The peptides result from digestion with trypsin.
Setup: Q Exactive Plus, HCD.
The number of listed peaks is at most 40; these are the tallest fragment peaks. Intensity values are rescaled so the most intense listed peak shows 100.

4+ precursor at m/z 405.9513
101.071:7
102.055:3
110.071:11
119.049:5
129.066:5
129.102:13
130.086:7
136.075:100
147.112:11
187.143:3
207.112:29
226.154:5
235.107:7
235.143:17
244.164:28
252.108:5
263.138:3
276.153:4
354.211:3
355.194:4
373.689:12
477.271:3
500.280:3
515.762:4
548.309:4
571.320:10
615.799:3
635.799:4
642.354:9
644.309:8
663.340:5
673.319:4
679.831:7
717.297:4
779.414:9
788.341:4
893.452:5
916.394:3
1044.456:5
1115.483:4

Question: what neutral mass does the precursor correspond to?
The calculation (m/z − 1.00728) × 4 returns 1619.776 Da.

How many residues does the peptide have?
15 residues long.

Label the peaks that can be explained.
147.112 y1 | 244.164 y2 | 500.280 y4 | 571.320 y5 | 642.354 y6 | 779.414 y7 | 893.452 y8 | 515.762 y9 2+ | 615.799 y11 2+ | 644.309 y12 2+ | 679.831 y13 2+ | 263.138 b2 | 129.102 y1-H2O | 130.086 y1-NH3 | 226.154 y2-H2O | 354.211 y3-H2O | 355.194 y3-NH3 | 635.799 y12-NH3 2+ | 235.143 a2 | 129.066 internal AG | 207.112 internal YA-CO | 235.107 internal YA | 252.108 internal HN | 101.071 Imm-Q | 102.055 Imm-E | 110.071 Imm-H | 136.075 Imm-Y

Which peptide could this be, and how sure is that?
VYAGAEHNHAAQQPK, near certain